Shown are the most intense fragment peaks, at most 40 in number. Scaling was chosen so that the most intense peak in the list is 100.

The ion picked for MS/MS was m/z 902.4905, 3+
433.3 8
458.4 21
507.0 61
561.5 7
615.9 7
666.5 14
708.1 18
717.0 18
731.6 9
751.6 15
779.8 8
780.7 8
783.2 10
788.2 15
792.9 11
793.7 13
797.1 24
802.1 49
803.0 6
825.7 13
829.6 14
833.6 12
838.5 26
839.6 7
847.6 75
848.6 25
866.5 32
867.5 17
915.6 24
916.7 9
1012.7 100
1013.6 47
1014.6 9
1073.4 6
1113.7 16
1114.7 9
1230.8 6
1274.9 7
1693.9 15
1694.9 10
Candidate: (+229.16)-K(+229.16)AAADEWTTC(+57.02)TPPSGLQGK(+229.16)
Match confidence: 99%
Chemical formula: C110[13C]12H196N27[15N]3O36S | Precursor mass error: +1.2 ppm | Backbone bonds with an ion: 8 of 18 | Protein match: Titin (Ttn, A2ASS6) | Precursor neutral mass: 2704.450 Da | Order not shown by the fragments: K1-W7, P12-S14, G15-L16, G18-K19
Annotation: y2 at 433.3, b5++ or y7++ at 458.4, y8++ at 507.0, y3 at 561.5, b7++ at 615.9, b8++ at 666.5, b9-H2O++ at 708.1, b9++ at 717.0, y5 at 731.6, b10-H2O++ at 788.2, b10++ at 797.1, b11-H2O++ at 838.5, b11++ at 847.6, y7 or b5 at 915.6, y8 at 1012.7, y8 13C at 1013.6, b16++ at 1073.4, y9 at 1113.7, y9 13C at 1114.7, b7 at 1230.8, b11 at 1693.9, b11 13C at 1694.9

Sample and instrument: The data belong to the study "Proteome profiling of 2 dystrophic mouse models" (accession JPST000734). Source species: Mus musculus. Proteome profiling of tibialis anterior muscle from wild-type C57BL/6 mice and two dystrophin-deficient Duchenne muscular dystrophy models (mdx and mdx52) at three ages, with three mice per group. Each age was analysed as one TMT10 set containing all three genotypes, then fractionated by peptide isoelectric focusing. Proteins were digested with trypsin. Fragmentation was carried out by CID, with Q Exactive as the instrument. Fragment m/z values are accurate only to about 0.5.